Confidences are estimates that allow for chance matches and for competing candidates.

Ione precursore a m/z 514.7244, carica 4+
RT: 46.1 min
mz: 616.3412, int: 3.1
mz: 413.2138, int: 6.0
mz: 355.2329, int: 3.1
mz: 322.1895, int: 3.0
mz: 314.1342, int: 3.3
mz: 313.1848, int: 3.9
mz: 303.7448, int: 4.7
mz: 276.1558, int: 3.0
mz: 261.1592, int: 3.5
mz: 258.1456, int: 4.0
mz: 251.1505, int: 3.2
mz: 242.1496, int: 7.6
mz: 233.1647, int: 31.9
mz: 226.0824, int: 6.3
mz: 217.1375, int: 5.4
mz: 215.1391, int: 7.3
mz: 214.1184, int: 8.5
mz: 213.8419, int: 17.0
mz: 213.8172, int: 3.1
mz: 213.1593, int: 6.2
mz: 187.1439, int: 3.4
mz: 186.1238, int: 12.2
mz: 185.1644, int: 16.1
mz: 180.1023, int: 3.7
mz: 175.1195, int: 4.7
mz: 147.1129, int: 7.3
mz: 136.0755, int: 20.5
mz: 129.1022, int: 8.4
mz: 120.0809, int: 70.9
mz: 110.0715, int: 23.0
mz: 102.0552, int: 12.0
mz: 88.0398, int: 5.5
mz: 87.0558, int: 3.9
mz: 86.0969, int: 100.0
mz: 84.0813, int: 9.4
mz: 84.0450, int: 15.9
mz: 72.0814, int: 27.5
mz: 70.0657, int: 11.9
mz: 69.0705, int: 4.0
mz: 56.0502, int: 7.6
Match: FIENDDIHDYM[Oxidation]AYHEK [0.90]
PTMs: oxidation on M11; Elemental formula: C91H126N22O31S; Theoretical neutral mass: 2054.8680 Da; Precursor mass error: +0.2 ppm; Matched intensity: 65%; Species: Fructobacillus tropaeoli
Assigned peaks: 84.0450 (Imm-E-H2O); 84.0813 (Imm-K-NH3); 86.0969 (Imm-L/I); 87.0558 (Imm-N); 88.0398 (Imm-D); 102.0552 (Imm-E); 110.0715 (Imm-H); 120.0809 (Imm-F); 129.1022 (y1-H2O); 136.0755 (Imm-Y); 147.1129 (y1); 233.1647 (a2); 251.1505 (int IH); 258.1456 (y2-H2O); 261.1592 (b2); 276.1558 (y2); 413.2138 (y3)

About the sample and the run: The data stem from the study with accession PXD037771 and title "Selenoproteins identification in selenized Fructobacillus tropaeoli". Material from Fructobacillus tropaeoli was analysed. Sample details: strain: CRL 2034; material: cell-free extract; medium: MRSf; time: 24 h growth; extract: size-exclusion chromatography selenium peak fraction, trypsin digest. Digest: trypsin. Run on Q Exactive HF, fragmented with HCD.